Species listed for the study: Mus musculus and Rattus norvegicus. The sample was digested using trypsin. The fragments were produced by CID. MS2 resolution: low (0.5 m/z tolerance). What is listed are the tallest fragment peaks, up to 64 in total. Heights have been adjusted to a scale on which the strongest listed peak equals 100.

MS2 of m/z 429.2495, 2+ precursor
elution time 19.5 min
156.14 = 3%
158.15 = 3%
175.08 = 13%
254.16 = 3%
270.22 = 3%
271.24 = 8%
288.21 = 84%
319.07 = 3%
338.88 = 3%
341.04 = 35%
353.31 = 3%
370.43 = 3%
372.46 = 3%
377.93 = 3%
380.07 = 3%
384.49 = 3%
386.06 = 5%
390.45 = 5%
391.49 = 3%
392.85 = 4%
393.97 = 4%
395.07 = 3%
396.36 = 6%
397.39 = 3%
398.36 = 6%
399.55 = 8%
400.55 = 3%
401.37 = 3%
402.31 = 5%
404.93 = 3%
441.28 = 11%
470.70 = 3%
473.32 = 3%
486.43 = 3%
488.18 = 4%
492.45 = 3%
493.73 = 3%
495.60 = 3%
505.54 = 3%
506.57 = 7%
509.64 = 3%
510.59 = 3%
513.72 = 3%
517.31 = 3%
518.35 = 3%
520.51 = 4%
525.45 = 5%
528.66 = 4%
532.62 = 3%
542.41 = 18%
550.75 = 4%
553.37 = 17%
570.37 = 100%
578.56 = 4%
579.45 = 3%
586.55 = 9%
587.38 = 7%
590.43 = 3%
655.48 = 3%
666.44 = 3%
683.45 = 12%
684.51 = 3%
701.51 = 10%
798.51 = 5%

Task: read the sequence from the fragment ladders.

The precursor is at m/z 429.2495, its charge is 2+, and its neutral mass is 856.484 Da.

y series, read from the C-terminus, starting from water plus a proton (19.018):
y1 175.08: +156.06 = R
y2 288.21: +113.13 = L/I
y 701.51: +413.30 = a gap that this step does not resolve
Between the last y ion and the whole peptide (MH+): 155.98 = R

Starting from a proton (1.007), the b series reads from the N-terminus:
b2 271.24: +270.23 = a gap that fits N + R (order open)
b4 441.28: +170.04 = a gap that fits A + V, or G + L/I (order open)
b5 570.37: +129.09 = E
b6 683.45: +113.08 = L/I
The whole peptide (MH+ - H2O) lies 156.03 above the last b ion, matching R

The complement of y 701.51 lies 114.25 from b 271.24: N

So far the sequence reads RN<gap 170.04>ELR, with masses in place of the unread parts. Leu and Ile weigh the same, so both are written L.

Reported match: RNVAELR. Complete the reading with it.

VA accounts for the 170.04 gap (calc. 170.106).
The peptide's calculated mass is 856.488 Da.

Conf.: confident
Ion assignments: 158.15 is y1-NH3 | 175.08 is y1 | 254.16 is b2-NH3 | 270.22 is y2-H2O | 271.24 is b2 | 288.21 is y2 | 353.31 is b3-NH3 | 441.28 is b4 | 542.41 is a5 | 553.37 is b5-NH3 | 570.37 is b5 | 666.44 is b6-NH3 | 683.45 is b6 | 701.51 is y6